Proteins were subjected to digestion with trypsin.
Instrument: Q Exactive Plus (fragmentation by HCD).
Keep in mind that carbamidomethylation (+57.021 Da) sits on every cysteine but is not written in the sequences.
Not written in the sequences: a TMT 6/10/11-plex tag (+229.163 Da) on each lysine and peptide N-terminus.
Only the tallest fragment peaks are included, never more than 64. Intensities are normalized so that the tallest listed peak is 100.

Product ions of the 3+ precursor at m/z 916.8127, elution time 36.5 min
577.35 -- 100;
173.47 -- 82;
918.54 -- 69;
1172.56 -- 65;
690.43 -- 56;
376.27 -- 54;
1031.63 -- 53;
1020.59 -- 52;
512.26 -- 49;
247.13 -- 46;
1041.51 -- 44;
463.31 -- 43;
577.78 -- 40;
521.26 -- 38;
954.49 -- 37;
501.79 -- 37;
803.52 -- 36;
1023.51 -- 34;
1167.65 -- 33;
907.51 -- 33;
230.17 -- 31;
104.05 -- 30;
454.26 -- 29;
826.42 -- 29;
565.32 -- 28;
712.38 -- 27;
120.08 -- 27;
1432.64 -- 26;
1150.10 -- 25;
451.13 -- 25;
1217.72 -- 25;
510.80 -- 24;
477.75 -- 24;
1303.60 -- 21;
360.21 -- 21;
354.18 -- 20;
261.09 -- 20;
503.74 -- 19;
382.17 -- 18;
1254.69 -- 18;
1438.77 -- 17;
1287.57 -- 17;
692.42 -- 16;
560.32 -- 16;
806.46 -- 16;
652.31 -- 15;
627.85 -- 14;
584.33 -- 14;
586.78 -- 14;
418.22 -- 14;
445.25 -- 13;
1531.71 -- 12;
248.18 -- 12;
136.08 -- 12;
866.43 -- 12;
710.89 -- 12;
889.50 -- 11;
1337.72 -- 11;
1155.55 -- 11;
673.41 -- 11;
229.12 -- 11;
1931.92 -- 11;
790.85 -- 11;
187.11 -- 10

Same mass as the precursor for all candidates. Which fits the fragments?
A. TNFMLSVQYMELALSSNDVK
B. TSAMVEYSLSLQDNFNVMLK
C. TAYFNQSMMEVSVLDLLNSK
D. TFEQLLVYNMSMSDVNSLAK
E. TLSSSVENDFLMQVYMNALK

Option C: TAYFNQSMMEVSVLDLLNSK. Matching b and y ions: 2 for A, 2 for B, 17 for C, 2 for D and 1 for E.

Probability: 99%
Fragment matches: 577.35 [y3] | 918.54 [y6] | 1172.56 [b8] | 690.43 [y4] | 376.27 [y1] | 1031.63 [y7] | 1041.51 [b7] | 463.31 [y2] | 954.49 [b6] | 803.52 [y5] | 1023.51 [b7-H2O] | 230.17 [intact tag] | 104.05 [imm(M)] | 826.42 [b5] | 565.32 [b3] | 712.38 [b4] | 120.08 [imm(F)] | 1432.64 [b10] | 1217.72 [y9] | 1303.60 [b9] | 261.09 [internal ME] | 382.17 [internal AYF] | 560.32 [y3-NH3] | 1531.71 [b11] | 136.08 [imm(Y)] | 673.41 [y4-NH3] | 229.12 [internal EV] | 187.11 [internal VS]